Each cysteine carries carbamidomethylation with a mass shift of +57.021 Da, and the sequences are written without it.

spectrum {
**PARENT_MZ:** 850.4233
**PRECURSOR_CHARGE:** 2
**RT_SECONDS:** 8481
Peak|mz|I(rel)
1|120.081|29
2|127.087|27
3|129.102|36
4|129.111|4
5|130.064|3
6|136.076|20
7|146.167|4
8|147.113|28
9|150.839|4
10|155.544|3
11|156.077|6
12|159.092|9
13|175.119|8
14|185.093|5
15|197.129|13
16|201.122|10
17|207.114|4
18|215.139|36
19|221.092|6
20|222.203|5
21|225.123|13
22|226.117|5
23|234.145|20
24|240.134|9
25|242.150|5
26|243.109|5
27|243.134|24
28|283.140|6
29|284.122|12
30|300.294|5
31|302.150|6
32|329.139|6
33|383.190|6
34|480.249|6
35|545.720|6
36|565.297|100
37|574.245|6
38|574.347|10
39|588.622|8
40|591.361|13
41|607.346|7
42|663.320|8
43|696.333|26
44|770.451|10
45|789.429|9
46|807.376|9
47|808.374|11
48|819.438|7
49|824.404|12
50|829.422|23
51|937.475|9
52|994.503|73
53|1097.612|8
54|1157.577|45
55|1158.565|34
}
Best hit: [+43.0058]-ELEKYGIQMPSFSK 70%; else ELEK[+43.0058]YGIQMPSFSK 30%
Organism: Homo sapiens
Fragment assignments (first sequence): 120.081 (immonium F), 129.102 (y1-H2O), 136.076 (immonium Y), 147.113 (y1), 185.093 (internal-PS), 215.139 (internal-LE-CO), 221.092 (internal-YG), 225.123 (internal-LE-H2O), 234.145 (y2), 242.150 (internal-IQ), 243.134 (internal-LE), 565.297 (y5), 696.333 (y6), 807.376 (y7-NH3), 824.404 (y7), 937.475 (y8), 994.503 (y9), 1157.577 (y10)

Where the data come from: Sampled organism(s): Homo sapiens. The sample: strain: LoVo. Protease used: trypsin. MS/MS fragmentation: HCD.